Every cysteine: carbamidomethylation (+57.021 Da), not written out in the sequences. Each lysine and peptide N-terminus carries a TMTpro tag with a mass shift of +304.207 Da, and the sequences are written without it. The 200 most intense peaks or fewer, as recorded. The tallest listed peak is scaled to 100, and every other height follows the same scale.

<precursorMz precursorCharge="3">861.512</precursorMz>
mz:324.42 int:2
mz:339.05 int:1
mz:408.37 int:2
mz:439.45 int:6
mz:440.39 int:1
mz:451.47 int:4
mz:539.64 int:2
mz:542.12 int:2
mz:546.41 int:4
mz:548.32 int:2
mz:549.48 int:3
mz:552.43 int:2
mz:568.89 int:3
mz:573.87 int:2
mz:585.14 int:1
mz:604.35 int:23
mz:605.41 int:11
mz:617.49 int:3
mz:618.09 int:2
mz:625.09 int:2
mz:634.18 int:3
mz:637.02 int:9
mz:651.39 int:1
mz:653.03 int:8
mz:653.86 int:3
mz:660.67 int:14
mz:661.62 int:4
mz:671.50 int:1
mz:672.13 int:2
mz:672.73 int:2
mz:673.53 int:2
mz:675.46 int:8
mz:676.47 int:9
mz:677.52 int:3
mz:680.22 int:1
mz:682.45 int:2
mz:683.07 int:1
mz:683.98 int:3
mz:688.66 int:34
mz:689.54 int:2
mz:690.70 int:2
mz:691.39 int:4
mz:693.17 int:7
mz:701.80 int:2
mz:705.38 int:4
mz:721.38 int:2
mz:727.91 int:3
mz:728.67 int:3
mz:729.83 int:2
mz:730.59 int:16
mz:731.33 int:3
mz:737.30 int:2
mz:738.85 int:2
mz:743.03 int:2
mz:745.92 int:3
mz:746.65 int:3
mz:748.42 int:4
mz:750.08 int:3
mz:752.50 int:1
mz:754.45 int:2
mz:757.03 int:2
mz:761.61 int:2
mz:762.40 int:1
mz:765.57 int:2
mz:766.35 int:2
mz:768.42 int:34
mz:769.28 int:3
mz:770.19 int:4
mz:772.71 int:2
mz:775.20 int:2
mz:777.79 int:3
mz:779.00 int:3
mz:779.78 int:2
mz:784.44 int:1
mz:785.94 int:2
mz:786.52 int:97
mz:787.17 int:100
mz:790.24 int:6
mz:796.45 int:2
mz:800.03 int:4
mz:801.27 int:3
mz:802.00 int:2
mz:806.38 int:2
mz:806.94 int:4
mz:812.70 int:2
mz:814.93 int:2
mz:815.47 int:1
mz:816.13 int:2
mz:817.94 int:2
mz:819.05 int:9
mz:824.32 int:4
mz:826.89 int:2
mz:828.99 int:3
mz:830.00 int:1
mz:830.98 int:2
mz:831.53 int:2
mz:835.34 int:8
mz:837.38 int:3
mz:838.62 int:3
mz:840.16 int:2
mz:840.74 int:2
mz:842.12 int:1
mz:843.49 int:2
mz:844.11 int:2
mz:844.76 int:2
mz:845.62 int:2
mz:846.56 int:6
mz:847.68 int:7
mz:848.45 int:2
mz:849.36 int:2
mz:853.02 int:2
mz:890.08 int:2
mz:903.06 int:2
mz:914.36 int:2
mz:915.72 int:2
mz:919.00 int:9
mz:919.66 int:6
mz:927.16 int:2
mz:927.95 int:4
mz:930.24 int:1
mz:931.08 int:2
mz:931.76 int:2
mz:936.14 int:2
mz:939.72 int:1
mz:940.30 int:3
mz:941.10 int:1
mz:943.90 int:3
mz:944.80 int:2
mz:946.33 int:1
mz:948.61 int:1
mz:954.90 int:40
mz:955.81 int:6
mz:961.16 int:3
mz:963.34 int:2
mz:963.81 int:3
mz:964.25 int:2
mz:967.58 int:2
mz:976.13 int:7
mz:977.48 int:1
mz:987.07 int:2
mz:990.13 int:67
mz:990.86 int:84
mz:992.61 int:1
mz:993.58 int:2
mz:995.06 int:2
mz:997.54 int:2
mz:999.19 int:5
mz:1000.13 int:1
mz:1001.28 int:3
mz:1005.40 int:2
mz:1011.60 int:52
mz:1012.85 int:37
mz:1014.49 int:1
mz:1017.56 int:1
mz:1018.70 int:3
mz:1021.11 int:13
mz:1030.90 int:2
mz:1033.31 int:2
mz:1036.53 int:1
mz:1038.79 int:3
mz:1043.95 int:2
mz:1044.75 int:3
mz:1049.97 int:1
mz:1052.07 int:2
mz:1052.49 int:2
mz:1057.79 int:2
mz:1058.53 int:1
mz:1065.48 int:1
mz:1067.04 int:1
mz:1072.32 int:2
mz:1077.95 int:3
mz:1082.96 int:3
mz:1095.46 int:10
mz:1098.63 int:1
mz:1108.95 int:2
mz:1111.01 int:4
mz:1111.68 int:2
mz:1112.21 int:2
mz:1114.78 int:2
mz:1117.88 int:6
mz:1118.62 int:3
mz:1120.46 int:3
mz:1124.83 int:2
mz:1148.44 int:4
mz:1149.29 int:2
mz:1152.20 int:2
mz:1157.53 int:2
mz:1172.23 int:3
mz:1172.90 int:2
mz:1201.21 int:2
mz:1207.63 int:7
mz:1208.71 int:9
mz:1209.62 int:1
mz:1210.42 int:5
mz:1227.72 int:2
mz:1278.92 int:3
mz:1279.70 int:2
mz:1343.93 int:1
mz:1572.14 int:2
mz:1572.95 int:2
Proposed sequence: KPAAGLSAAPVPPAAAPLLDF (99%)
Elemental formula: C109[13C]14H198N24[15N]4O31 | Calculated monoisotopic mass: 2581.5129 Da | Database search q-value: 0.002 | Source protein: Reticulon-4 (Rtn4, Q99P72) | Taxon: Mus musculus | Precursor neutral mass: 2581.514 Da | Termini: one end was not made by the enzyme
Matched peaks:
y5 604.35
y5 isotope 605.41
y6 675.46
b9++ 688.66
b11++ 786.52
b14++ 919.00
b15++ 954.90
b16++ 990.13
y10 1011.60
b18++ 1095.46
y12 1207.63

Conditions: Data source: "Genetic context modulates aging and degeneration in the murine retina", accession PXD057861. Material from Mus musculus was analysed. The sample: material: retina; mixed conditions: nine mouse strains at 4, 12 and 18 months, both sexes, plus pooled carrier channel. Digestion of the proteins employed trypsin. The peptide ions were fragmented by CID; the mass spectrometer was Orbitrap Eclipse. Fragment masses are of low resolution, good to about 0.5 m/z.